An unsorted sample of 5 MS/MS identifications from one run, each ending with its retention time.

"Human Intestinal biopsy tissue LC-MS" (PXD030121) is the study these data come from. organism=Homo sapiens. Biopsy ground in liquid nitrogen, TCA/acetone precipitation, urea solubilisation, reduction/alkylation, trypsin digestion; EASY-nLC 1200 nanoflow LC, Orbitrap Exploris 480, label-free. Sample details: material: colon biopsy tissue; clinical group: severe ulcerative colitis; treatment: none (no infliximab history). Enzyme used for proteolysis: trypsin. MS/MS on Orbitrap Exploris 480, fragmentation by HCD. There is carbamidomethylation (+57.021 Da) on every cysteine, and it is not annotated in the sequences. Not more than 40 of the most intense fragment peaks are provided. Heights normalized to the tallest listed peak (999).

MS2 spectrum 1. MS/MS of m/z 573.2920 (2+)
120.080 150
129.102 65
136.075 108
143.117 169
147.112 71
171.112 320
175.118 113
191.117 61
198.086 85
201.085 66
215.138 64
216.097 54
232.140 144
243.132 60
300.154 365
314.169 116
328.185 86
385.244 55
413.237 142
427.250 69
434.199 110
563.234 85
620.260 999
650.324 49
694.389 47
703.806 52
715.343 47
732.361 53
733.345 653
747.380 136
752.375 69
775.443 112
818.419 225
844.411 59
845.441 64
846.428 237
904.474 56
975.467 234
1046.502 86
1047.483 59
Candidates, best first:
1. VAELLGESDGR, probability 0.99
Labelled peaks:
* 143.117 = a2
* 171.112 = b2
* 175.118 = y1
* 201.085 = internal AE
* 215.138 = internal EL-28
* 232.140 = y2
* 243.132 = internal EL
* 300.154 = b3
* 314.169 = internal AEL
* 385.244 = a4
* 413.237 = b4
* 427.250 = internal AELL
* 434.199 = y4
* 563.234 = y5
* 620.260 = y6
* 733.345 = y7
* 846.428 = y8
* 975.467 = y9
* 1046.502 = y10
Retention time: 24.7 min

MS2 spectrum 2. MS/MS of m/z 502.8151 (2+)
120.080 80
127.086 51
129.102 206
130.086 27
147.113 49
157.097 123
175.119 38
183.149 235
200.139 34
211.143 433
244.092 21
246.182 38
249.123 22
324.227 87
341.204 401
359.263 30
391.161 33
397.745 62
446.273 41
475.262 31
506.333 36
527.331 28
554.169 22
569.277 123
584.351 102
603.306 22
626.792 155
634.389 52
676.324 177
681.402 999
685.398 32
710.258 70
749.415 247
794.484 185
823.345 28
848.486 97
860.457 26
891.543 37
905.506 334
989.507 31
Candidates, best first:
1. LPLPPAIQR, probability 0.98
Labelled peaks:
* 175.119 = y1
* 183.149 = a2
* 211.143 = b2
* 324.227 = b3
* 341.204 = y6^2
* 397.745 = y7^2
* 446.273 = y8^2
* 584.351 = y5
* 681.402 = y6
* 794.484 = y7
* 891.543 = y8
Retention time: 50.9 min

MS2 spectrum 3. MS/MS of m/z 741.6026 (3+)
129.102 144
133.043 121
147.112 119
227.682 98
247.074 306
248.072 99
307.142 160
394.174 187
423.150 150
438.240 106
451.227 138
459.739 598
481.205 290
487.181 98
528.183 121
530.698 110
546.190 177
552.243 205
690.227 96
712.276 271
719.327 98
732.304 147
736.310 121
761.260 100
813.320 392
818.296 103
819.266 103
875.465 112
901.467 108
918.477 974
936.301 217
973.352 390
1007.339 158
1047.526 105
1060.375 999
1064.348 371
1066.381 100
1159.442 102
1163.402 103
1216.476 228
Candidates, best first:
1. MDPNCSCAAGVSCTCASSCK, probability 0.99
Labelled peaks:
* 129.102 = y1-18
* 133.043 = immonium C(cam)
* 147.112 = y1
* 247.074 = b2
* 248.072 = internal CS
* 307.142 = y2
* 394.174 = y3
* 481.205 = y4
* 487.181 = y8^2
* 530.698 = y9^2
* 552.243 = y5
* 690.227 = internal PNCSCA
* 712.276 = y6
* 813.320 = y7
* 936.301 = b8
* 973.352 = y8
* 1007.339 = b9
* 1060.375 = y9
* 1064.348 = b10
* 1159.442 = y10
* 1216.476 = y11
Retention time: 14.7 min

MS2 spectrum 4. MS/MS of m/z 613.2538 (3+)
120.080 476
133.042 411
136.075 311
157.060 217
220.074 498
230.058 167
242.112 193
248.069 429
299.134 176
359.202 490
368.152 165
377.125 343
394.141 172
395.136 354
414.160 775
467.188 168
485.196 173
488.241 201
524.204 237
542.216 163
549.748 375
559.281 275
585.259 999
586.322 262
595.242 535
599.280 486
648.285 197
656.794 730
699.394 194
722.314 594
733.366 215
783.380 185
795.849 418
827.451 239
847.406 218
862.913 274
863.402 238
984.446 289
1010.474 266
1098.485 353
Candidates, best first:
1. CSFMDVNSNSHAEPSR, probability 0.99
Labelled peaks:
* 120.080 = immonium F
* 133.042 = a1
* 220.074 = a2
* 230.058 = b2-18
* 248.069 = b2
* 359.202 = y3
* 377.125 = b3-18
* 394.141 = internal FMD
* 395.136 = b3
* 488.241 = y4
* 549.748 = y10^2
* 559.281 = y5
* 599.280 = y11^2
* 648.285 = y12-17^2
* 656.794 = y12^2
* 722.314 = y13^2
* 795.849 = y14^2
* 984.446 = y9
* 1098.485 = y10
Retention time: 20.3 min

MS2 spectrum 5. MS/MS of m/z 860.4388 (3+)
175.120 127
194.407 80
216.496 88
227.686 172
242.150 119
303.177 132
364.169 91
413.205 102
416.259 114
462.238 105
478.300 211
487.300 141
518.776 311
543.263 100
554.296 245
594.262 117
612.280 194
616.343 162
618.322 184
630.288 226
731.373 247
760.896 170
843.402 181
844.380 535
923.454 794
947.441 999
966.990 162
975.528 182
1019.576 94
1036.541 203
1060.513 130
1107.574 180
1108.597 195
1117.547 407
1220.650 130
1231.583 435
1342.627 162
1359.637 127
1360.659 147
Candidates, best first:
1. SPSWTAPPVIALQNGLSEDEALQR, probability 0.98
Labelled peaks:
* 175.120 = y1
* 242.150 = internal LQ
* 303.177 = y2
* 416.259 = y3
* 478.300 = internal PPVIA
* 487.300 = y4
* 612.280 = b6-18
* 616.343 = y5
* 630.288 = b6
* 731.373 = y6
* 923.454 = b9
* 947.441 = y8
* 966.990 = y18-17^2
* 975.528 = y18^2
* 1036.541 = b10
* 1060.513 = y9
* 1107.574 = b11
* 1117.547 = y10
* 1220.650 = b12
* 1231.583 = y11
* 1342.627 = y12-17
* 1359.637 = y12
Retention time: 79.1 min